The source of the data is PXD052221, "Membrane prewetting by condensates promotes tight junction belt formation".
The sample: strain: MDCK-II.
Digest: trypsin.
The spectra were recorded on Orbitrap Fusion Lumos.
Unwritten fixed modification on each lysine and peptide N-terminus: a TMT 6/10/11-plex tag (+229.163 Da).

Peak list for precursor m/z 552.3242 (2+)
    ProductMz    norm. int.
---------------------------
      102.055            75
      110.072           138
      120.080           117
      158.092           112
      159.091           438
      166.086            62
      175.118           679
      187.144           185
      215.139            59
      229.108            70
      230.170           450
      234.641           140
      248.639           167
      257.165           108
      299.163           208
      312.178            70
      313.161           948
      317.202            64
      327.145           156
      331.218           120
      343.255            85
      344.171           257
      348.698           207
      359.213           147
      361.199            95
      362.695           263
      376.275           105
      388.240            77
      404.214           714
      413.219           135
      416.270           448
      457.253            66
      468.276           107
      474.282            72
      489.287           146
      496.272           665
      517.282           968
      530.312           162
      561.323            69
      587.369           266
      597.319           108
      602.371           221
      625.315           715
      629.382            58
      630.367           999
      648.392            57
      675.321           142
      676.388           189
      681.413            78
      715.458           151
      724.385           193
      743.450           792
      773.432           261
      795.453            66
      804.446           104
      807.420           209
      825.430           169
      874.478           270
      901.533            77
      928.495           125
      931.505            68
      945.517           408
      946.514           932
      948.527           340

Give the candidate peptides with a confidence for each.
TGEILWR
Assignment confidence: very high, 99%
Other candidates: none close

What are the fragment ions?
- y1+, 175.118
- y2+, 361.199
- y3+, 474.282
- y4+, 587.369
- y6+, 773.432
- b1+, 331.218
- b2+, 388.240
- b3+, 517.282
- b4+, 630.367
- b5+, 743.450
- y1-NH3+, 158.092
- y2-NH3+, 344.171
- y3-NH3+, 457.253
- a3+, 489.287
- a4+, 602.371
- a5+, 715.458
- immonium E, 102.055
- immonium W, 159.091
- cleaved tag, 230.170

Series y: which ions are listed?
y1, y2, y3, y4 and y6.